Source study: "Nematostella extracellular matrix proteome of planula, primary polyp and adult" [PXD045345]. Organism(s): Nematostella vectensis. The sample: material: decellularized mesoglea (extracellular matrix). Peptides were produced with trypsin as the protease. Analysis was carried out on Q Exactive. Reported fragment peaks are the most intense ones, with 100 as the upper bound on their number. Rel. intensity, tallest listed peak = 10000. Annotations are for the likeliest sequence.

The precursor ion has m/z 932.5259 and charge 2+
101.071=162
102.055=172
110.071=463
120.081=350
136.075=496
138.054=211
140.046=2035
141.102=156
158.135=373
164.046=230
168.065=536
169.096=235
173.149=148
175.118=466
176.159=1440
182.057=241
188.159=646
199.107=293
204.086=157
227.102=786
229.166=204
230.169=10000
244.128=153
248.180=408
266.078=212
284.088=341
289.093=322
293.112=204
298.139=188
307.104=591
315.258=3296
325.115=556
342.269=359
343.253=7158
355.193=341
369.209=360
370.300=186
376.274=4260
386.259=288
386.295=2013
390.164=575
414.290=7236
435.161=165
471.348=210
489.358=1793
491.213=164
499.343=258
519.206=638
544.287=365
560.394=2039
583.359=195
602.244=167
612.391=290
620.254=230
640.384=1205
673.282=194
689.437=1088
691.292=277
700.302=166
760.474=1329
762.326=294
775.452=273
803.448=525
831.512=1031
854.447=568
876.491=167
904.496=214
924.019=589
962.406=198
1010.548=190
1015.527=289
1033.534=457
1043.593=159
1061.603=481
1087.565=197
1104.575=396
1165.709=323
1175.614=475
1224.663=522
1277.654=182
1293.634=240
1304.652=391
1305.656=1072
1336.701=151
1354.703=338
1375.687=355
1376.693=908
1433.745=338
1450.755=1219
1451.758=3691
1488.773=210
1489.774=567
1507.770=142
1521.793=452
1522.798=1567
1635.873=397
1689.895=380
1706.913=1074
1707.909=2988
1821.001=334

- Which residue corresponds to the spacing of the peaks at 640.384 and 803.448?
  The difference is 163.064, which corresponds to tyrosine (Y), residue mass 163.063.

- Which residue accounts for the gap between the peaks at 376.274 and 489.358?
  The gap amounts to 113.084; the matching residue is leucine or isoleucine (L/I) at residue mass 113.084.

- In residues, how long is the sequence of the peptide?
  Residue count: 13.

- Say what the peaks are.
  y1 +K[TMT6plex] 376.274
y2 +L 489.358
y3 +A 560.394
y4 +E 689.437
y5 +A 760.474
y6 +A 831.512
y8 +ET 1061.603
y9 +Y 1224.663
y11 +PE 1450.755
y12 +A 1521.793
b1 +[TMT6plex]-L 343.253
b2 +A 414.290
b4 +PE 640.384
b5 +Y 803.448
b7 +ET 1033.534
b8 +A 1104.575
b9 +A 1175.614
b10 +E 1304.652
b11 +A 1375.687
b12 +L 1488.773
y2-H2O 471.348
y8-H2O 1043.593
b7-H2O 1015.527
a1 315.258
a2 386.295
a4 612.391
a5 775.452
AP-CO internal 141.102
AP internal 169.096
PE-CO internal 199.107
PE internal 227.102
TAA internal 244.128
EY internal 293.112
APE internal 298.139
PEY internal 390.164
PEYE internal 519.206
PEYET internal 620.254
PEYETA internal 691.292
imm(E) 102.055
imm(Y) 136.075
whole tag 230.169

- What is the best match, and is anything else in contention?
  [TMT6plex]-LAPEYETAAEALK[TMT6plex]
Certainty: 99%